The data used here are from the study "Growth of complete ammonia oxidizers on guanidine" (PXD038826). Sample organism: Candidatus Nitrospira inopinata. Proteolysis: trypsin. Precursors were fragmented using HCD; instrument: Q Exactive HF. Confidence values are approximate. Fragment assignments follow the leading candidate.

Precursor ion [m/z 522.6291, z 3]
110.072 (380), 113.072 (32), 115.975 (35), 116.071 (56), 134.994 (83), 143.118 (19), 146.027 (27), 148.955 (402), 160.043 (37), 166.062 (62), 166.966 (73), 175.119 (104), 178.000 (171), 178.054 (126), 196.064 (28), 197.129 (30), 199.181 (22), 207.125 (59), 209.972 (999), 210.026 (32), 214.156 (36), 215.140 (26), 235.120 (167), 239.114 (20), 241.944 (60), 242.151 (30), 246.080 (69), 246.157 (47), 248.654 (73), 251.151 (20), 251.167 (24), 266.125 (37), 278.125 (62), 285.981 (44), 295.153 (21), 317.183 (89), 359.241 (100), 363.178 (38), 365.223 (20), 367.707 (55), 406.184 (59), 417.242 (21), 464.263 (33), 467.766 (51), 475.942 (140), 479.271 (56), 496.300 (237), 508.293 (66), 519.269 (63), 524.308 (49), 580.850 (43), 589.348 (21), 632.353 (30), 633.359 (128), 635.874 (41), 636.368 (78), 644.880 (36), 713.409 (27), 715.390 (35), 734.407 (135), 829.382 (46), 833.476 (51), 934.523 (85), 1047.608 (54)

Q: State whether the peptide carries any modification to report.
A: Yes. Present: carbamylation on the N-terminus.

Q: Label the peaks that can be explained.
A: {"110.072": "H immonium", "113.072": "a1", "175.119": "y1", "197.129": "internal LT-H2O", "214.156": "internal QL-CO", "215.140": "internal LT", "239.114": "internal TH", "242.151": "internal QL", "246.157": "y2", "248.654": "y4++", "251.151": "internal HI", "266.125": "internal HQ", "278.125": "b2", "317.183": "y5++", "359.241": "y3", "367.707": "y6++", "406.184": "b3", "417.242": "y7++", "467.766": "y8++", "475.942": "y12+++", "479.271": "y4-NH3", "496.300": "y4", "519.269": "b4", "524.308": "y9++", "580.850": "y10++", "632.353": "b5", "633.359": "y5", "635.874": "y11-H2O++", "636.368": "y11-NH3++", "644.880": "y11++", "713.409": "y12++", "715.390": "b6-H2O", "734.407": "y6", "833.476": "y7", "934.523": "y8", "1047.608": "y9"}

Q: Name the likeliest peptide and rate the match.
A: {"(carb)-PHQLLTVTHHIAR": "fairly confident"}